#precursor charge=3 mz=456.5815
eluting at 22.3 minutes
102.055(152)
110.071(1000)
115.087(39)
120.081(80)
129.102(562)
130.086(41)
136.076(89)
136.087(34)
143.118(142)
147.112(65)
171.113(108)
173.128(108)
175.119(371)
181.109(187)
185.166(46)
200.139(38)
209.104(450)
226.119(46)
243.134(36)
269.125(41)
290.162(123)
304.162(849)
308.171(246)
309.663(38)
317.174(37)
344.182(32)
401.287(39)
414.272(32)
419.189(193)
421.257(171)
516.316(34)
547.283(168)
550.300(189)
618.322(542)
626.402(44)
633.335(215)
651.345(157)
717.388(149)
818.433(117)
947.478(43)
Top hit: HAVLETVAKDER
How sure: secure, 99%
Formula: C58H98N18O20
Precursor mass error: +1.6 ppm
Share of listed intensity explained: 82%
From protein: Putative Pb-reticulocyte-binding protein (BN1205_060210, A0A125YNU0)
Measured neutral mass: 1366.723 Da
Peak annotations:
- y1, 175.119
- y2, 304.162
- y3, 419.189
- y4, 547.283
- y5, 618.322
- y5(2+), 309.663
- y6, 717.388
- y7, 818.433
- y8, 947.478
- b2, 209.104
- b3, 308.171
- b4, 421.257
- b5, 550.300
- b6, 651.345
- b3-18, 290.162
- b6-18, 633.335
- b6-18(2+), 317.174
- a2, 181.109
- internal AV-28, 143.118
- internal AV, 171.113
- internal AK, 200.139
- internal LE, 243.134
- internal LET, 344.182
- imm E, 102.055
- imm H, 110.071

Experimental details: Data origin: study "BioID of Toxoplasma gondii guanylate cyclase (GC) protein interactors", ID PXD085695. The sample was prepared from Toxoplasma gondii RH. Sample details: strain: RH; material: tachyzoites (purified from human foreskin fibroblasts); treatment: biotin 160 µM; time: 18 h; medium: D10 medium on human foreskin fibroblasts; extract: streptavidin pull-down of biotinylated proteins, on-bead trypsin digest. Digestion was done with trypsin. Run on Q Exactive.